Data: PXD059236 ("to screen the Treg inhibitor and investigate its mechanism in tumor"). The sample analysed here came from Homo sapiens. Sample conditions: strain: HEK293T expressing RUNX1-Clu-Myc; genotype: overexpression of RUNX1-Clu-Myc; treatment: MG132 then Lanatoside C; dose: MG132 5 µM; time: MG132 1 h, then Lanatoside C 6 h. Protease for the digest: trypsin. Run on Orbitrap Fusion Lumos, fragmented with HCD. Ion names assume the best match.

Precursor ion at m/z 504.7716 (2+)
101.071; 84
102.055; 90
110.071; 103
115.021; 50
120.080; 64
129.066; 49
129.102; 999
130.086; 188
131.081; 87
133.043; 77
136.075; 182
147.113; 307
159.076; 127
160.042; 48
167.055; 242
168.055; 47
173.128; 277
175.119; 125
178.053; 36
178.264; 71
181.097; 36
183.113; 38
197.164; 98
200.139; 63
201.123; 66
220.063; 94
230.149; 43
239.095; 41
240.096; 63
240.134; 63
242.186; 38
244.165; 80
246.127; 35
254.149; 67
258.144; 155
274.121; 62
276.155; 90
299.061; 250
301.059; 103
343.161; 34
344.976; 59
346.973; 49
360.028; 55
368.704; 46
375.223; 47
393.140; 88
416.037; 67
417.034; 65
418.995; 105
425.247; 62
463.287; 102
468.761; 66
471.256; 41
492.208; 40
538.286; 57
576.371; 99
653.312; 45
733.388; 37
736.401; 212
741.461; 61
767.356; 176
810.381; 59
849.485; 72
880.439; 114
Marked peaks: 129.102 = y1-H2O; 147.113 = y1; 130.086 = y1-NH3; 136.075 = immonium Y; 767.356 = y6; 258.144 = y2-H2O; 880.439 = y7; 102.055 = immonium E; 276.155 = y2; 393.140 = internal-NDY; 538.286 = y4; 375.223 = y3; 653.312 = y5; 471.256 = b4; 492.208 = internal-NDYV; 242.186 = b2; 733.388 = b6; 343.161 = internal-IND
Best match: KINDYVEK
P(correct): 99%
Modified residues: none | Monoisotopic mass: 1007.5288 Da | Precursor error: -0.1 ppm | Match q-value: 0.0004 | Protein match: Alpha-1-antiproteinase (SERPINA1, P34955) | Species: Bos taurus | Measured neutral mass: 1007.529 Da | Residues the ladder does not order: none